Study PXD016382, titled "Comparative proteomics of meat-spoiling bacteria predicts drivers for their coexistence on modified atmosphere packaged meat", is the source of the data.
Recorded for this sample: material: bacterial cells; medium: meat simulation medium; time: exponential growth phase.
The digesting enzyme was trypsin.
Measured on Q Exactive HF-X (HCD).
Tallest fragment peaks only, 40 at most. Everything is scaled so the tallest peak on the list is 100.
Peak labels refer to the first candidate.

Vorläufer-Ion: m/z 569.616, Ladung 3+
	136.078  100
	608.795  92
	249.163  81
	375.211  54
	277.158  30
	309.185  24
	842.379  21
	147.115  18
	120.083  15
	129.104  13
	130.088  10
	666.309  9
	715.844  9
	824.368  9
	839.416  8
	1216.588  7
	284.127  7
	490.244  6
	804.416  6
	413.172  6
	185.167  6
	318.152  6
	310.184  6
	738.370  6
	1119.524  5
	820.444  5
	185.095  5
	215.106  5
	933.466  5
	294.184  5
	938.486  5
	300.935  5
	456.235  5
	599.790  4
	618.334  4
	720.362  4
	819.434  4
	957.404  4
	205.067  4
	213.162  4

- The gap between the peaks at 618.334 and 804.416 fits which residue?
  Taking the difference yields 186.082, in agreement with tryptophan (W), residue mass 186.079.

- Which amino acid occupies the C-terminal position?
  K (lysine).

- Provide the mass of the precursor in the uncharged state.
  That works out to 1705.826 Da: (m/z − 1.00728) × 3.

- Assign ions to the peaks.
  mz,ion
147.115,y(1)+ +K
375.211,y(3)+ +PM
490.244,y(4)+ +D
618.334,y(5)+ +K
804.416,y(6)+ +W
933.466,y(7)+ +E
1119.524,y(9)+ +GE
1216.588,y(10)+ +P
608.795,y(10)++
666.309,y(11)++ +D
715.844,y(12)++ +V
277.158,b(2)+ +YL
129.104,y(1)-H2O+
130.088,y(1)-NH3+
599.790,y(10)-H2O++
249.163,a(2)+
185.167,LV-CO internal
213.162,LV internal
215.106,VD internal
284.127,PGE internal
413.172,PGEE internal
136.078,Imm-Y

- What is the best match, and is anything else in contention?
  - YLVDPGEEWKDPMK (very strong, 99%)

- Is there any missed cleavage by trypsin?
  Cleavage did not occur after K10; the total is 1.

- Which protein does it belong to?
  2-succinyl-5-enolpyruvyl-6-hydroxy-3-cyclohexene-1-carboxylate synthase (menD, A0AAW9JUB2, Carnobacterium maltaromaticum), residues 315 to 328.

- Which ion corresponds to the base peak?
  m/z 136.078 = Imm-Y; the immonium ion of tyrosine.